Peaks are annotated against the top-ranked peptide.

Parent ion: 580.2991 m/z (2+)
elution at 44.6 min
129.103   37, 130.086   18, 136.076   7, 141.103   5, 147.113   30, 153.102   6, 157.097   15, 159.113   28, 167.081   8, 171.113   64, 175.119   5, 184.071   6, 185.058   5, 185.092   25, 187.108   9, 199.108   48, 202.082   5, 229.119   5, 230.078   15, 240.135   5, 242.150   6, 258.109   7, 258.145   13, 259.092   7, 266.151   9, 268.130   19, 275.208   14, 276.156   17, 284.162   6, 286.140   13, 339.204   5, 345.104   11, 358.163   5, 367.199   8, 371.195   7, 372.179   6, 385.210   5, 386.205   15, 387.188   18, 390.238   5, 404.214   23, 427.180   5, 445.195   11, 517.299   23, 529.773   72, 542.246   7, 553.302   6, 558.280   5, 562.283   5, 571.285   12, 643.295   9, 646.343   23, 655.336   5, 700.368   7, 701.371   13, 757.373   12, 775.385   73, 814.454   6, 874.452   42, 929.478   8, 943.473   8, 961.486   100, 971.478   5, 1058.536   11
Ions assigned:
mz,ion
147.113,y1
276.156,y2
404.214,y3
517.299,y4
646.343,y5
775.385,y6
874.452,y7
961.486,y8
1058.536,y9
529.773,y9++
199.108,b2
286.140,b3
385.210,b4
643.295,b6
129.103,y1-H2O
130.086,y1-NH3
386.205,y3-H2O
387.188,y3-NH3
757.373,y6-H2O
943.473,y8-H2O
268.130,b3-H2O
367.199,b4-H2O
171.113,a2
258.145,a3
157.097,internal PS-CO
159.113,internal SV-CO
167.081,internal PS-H2O
185.092,internal PS
187.108,internal SV
229.119,internal VE
242.150,internal IQ
258.109,internal QE
259.092,internal EE
266.151,internal PSV-H2O
284.162,internal PSV
358.163,internal VEE
371.195,internal EIQ
372.179,internal EEI
445.195,internal SVEE
542.246,internal PSVEE
655.336,internal PSVEEI
Best match: TPSVEEIQEK [99%]
Molecular formula: C49H82N12O20
Calculated mass: 1158.5768 Da
Share of listed intensity explained: 84%
Bond coverage: 9 of 9
Organism: Bombyx mori
Neutral mass: 1158.584 Da

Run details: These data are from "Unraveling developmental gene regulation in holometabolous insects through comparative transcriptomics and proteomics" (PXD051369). The sample is from Bombyx mori. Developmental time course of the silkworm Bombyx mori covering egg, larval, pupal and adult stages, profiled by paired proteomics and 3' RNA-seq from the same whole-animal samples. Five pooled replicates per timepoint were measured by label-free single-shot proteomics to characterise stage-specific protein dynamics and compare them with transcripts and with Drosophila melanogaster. Sample conditions: material: whole animal; time: pupa, day 3 post-pupation; stage: pupa. The enzyme used for digestion was trypsin. For these measurements the instrument was Orbitrap Exploris 480 and fragmentation was done by HCD.